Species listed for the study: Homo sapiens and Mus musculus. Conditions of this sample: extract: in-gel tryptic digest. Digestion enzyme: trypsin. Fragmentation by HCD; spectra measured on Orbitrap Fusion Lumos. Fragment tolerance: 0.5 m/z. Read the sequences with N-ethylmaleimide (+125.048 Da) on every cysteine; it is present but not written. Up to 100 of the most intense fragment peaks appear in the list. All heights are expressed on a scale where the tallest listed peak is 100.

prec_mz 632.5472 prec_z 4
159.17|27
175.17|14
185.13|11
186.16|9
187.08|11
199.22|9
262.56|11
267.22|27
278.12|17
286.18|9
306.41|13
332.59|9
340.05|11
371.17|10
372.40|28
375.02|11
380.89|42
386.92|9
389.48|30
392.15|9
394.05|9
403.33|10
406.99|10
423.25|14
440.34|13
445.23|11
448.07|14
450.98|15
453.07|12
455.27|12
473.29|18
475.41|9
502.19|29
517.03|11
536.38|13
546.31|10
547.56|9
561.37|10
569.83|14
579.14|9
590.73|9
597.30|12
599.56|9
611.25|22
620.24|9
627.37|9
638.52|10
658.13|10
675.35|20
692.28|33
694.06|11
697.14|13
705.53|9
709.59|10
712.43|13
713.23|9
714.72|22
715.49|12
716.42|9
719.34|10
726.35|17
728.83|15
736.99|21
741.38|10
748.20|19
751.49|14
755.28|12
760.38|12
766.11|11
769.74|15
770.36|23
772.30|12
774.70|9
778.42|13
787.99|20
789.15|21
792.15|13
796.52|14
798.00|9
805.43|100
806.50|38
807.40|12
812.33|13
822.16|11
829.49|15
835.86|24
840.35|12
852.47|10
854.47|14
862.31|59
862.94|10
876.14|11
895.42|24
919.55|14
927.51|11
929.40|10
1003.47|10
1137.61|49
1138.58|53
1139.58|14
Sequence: WDEM(ox)NILATYHPADKDYGLMK
Assignment confidence: 0.99
PTMs: oxidation on M4; Molecular formula: C113H167N27O35S2; Error: +1.5 ppm; Matched intensity: 20%; Bonds covered: 9 of 20; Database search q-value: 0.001
Assignments:
278.12 y2
611.25 y5
726.35 y6
854.47 y7
1137.61 y10
719.34 y12++
862.31 y15++
692.28 b5
627.37 b10++
805.43 y14++ or b6